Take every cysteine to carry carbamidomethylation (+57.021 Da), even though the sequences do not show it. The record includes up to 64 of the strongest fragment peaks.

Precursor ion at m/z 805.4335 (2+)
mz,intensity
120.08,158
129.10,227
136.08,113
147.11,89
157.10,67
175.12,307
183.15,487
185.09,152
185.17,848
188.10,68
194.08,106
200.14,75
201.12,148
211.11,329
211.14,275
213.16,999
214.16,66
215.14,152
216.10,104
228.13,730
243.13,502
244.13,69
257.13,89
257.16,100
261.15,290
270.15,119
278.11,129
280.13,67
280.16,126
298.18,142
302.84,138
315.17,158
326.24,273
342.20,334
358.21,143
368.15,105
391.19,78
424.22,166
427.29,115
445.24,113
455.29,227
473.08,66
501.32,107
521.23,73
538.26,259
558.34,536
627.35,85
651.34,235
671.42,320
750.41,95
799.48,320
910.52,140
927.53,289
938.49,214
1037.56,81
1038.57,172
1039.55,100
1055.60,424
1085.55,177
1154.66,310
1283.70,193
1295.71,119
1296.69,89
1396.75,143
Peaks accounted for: 147.11 is y1, 261.15 is y2, 424.22 is y3, 538.26 is y4, 651.34 is y5, 750.41 is y6, 938.49 is y8, 1085.55 is y9, 1295.71 is y11, 228.13 is b2, 315.17 is b3, 129.10 is y1-H2O, 244.13 is y2-NH3, 521.23 is y4-NH3, 211.11 is b2-NH3, 200.14 is a2, 280.16 is SPI-H2O internal, 298.18 is SPI internal, 358.21 is PIF internal, 391.19 is LNY internal, 445.24 is SPIF internal, 120.08 is imm(F), 136.08 is imm(Y)
Best hit: VQSPIFSTVLNYNK
How sure: near certain
Molecular formula: C74H116N18O22
Calculated monoisotopic mass: 1608.8512 Da
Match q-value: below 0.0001
Protein match: Fimbrial usher protein (PMI0534, B4EV66)
Protein's organism: Proteus mirabilis
Neutral mass: 1608.852 Da
Order not fixed by the main ion series: V1-Q2, P4-I5, S7-T8
Probable second peptide in the scan: LVLEVQQQLGGGIVR [z=2] - 175.12 is y1, 213.16 is b2, 326.24 is b3, 455.29 is b4, 501.32 is y5, 558.34 is y6, 671.42 is y7, 799.48 is y8, 927.53 is y9, 1055.60 is y10, 1154.66 is y11, 1283.70 is y12

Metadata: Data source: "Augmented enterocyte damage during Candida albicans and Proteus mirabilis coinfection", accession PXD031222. Species listed for the study: Candida albicans and Proteus mirabilis HI4320. The sample: strain: HI4320; medium: KBM cell culture medium; treatment: none (unconditioned medium); time: 5 h. Enzyme: trypsin. Which instrument? Q Exactive HF.